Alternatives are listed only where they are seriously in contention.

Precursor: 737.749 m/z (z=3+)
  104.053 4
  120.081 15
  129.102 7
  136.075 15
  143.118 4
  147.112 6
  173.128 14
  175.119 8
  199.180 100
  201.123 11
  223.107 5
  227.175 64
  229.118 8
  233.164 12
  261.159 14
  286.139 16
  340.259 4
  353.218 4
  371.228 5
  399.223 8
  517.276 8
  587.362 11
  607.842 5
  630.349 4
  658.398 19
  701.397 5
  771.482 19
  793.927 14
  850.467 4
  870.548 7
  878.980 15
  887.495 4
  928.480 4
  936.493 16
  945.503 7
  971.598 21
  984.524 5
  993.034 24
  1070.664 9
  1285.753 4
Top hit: IILDGLDADNTVTVIAGNKLR
Match confidence: confident
Close rivals: -
Chemical formula: C96H167N27O32
Matched intensity: 76%
Cleavages seen: 13 of 20
Protein: Myosin-binding protein C, slow-type (MYBPC1, Q00872)
Identified fragments:
- 199.180: a2
- 227.175: b2
- 993.034: y19²⁺
- 971.598: y9
- 771.482: y7
- 658.398: y6
- 286.139: internal-LDG
- 936.493: y18²⁺
- 878.980: y17²⁺
- 793.927: y15²⁺
- 173.128: internal-TV-CO
- 587.362: y5
- 201.123: internal-TV
- 1070.664: y10
- 175.119: y1
- 399.223: internal-ILDG
- 229.118: internal-LD
- 870.548: y8
- 984.524: y19-NH3²⁺
- 850.467: y16²⁺
- 340.259: b3
- 1285.753: y12

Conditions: The material is from Homo sapiens. Sample conditions: method: strong cation exchange fractionation; extract: strong cation exchange peptide fraction; fraction: SCX fraction X. The protease used was trypsin. Fragmentation mode: HCD.